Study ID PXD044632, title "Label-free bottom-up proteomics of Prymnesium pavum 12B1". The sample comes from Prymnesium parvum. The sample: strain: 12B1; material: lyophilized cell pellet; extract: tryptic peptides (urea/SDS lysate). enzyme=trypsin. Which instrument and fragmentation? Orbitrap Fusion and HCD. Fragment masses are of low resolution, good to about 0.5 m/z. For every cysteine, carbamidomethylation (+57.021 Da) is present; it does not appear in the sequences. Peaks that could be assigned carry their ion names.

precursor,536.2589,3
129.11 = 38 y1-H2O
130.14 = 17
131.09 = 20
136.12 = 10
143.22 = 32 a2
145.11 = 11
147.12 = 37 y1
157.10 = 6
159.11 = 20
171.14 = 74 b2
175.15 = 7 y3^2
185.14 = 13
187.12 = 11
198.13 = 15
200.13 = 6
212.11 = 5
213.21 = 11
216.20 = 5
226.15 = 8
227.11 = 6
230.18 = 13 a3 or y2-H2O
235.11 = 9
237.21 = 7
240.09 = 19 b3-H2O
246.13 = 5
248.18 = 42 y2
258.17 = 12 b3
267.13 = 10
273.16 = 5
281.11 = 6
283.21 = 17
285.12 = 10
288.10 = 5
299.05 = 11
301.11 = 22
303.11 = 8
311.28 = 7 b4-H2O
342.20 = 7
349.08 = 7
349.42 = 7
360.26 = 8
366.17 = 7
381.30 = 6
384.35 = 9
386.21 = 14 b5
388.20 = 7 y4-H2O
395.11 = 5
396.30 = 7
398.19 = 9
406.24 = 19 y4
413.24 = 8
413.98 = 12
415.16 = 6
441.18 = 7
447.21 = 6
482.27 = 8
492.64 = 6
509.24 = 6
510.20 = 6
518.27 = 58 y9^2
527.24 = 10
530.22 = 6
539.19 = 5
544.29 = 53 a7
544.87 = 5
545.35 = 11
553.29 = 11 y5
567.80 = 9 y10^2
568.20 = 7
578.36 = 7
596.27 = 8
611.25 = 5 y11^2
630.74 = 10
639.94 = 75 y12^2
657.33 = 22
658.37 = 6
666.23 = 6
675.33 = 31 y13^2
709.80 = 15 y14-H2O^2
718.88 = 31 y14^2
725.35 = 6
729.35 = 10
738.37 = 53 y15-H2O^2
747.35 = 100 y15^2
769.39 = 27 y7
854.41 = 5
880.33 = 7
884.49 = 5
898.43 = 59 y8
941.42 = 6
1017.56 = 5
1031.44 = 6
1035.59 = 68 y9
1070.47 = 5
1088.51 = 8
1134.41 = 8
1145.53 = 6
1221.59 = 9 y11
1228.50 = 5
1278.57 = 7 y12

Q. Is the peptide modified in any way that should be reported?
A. No, there is none to report.

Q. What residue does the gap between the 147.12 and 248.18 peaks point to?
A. The separation is 101.06, consistent with threonine (T) at residue mass 101.05.

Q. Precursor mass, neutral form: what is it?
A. 1605.755 Da, calculated as (m/z − 1.00728) × 3.

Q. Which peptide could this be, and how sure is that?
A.
- LGSAGSVHEESFGTTK (prob. 99%)